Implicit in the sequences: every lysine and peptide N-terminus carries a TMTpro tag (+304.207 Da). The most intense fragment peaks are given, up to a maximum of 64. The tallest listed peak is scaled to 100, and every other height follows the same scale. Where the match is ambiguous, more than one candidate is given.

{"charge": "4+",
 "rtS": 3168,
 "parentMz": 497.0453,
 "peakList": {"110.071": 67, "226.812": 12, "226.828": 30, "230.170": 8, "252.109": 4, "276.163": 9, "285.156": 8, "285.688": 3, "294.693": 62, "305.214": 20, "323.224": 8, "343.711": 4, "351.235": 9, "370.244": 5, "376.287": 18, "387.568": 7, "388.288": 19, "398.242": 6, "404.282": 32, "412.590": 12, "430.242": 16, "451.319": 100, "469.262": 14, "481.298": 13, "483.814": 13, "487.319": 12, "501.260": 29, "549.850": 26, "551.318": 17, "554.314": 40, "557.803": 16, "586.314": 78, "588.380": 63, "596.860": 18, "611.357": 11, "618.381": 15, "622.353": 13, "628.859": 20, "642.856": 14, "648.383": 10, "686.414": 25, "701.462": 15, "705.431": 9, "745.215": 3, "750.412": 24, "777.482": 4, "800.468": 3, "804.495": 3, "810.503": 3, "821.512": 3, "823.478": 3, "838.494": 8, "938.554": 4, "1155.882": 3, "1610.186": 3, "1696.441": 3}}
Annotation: Imm-H = 110.071, internal HGG = 252.109, internal GGLG = 285.156, y2^2 = 294.693, whole tag = 305.214, y3^2 = 351.235, a1 = 376.287, b1 = 404.282, y9^3 = 412.590, y1 = 451.319, b2-CH4SO = 487.319, b7^2 = 501.260, y8^2 = 549.850, b2 = 551.318, b8^2 = 557.803, b9^2 = 586.314, y2 = 588.380, y9^2 = 618.381, b3 = 622.353, b10^2 = 642.856, b4-CH4SO = 686.414, y3 = 701.462, b4 = 750.412, b5-CH4SO = 823.478
Candidate: VM(+15.99)AQHGGLGIIHK
How sure: firm
Modified residues: oxidation on M2
Chemical formula: C76[13C]14H151N21[15N]4O22S
Calculated monoisotopic mass: 1984.1537 Da
Mass error: -0.8 ppm
Backbone bonds with an ion: 11 of 12
Organism: Bdellovibrio bacteriovorus
Order not fixed by the main ion series: none

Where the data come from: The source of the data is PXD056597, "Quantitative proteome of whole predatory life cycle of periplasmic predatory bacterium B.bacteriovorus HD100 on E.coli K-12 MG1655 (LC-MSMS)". Material from Bdellovibrio bacteriovorus HD100 was analysed. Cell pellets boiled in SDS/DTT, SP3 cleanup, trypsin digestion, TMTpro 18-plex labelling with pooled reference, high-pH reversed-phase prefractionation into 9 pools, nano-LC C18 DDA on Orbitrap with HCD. The sample: strain: HD100 and K-12 MG1655; material: cell pellet; genotype: wild type; medium: Ca/HEPES buffer. Digestion of the proteins employed trypsin. The mass spectrometer was Orbitrap Fusion Lumos.